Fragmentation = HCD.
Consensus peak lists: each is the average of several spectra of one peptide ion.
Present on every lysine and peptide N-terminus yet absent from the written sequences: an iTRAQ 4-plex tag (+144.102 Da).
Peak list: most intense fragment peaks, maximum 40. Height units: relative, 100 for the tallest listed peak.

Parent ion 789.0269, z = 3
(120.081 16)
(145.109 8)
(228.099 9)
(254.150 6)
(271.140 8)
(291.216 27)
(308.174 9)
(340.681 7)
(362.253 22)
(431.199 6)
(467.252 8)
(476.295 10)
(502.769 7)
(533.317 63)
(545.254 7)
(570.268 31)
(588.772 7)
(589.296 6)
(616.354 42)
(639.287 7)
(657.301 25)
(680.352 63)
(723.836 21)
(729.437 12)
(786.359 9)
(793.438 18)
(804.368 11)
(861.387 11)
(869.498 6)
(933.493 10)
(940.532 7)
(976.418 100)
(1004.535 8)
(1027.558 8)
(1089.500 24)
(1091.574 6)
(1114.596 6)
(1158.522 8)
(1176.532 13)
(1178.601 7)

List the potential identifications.
YFDSFGDLSSAS[+79.9663]AIM[+15.9949]GNAK, high

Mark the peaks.
291.216,y1 +K
362.253,y2 +A
476.295,y3 +N
533.317,y4 +G
680.352,y5 +M[+15.9949]
340.681,y5++
793.438,y6 +I
308.174,b1 +Y
570.268,b3 +FD
657.301,b4 +S
804.368,b5 +F
861.387,b6 +G
976.418,b7 +D
1089.500,b8 +L
1176.532,b9 +S
616.354,y5-CH4SO
729.437,y6-CH4SO
933.493,y8-H3PO4
467.252,y8-H3PO4++
1004.535,y9-H3PO4
502.769,y9-H3PO4++
1091.574,y10-H3PO4
1178.601,y11-H3PO4
639.287,b4-H2O
786.359,b5-H2O
1158.522,b9-H2O
120.081,immonium F
145.109,whole tag

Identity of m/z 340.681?
m/z 340.681 is labelled y5++, which refers to the last 5 residues (MGNAK), charge 2+.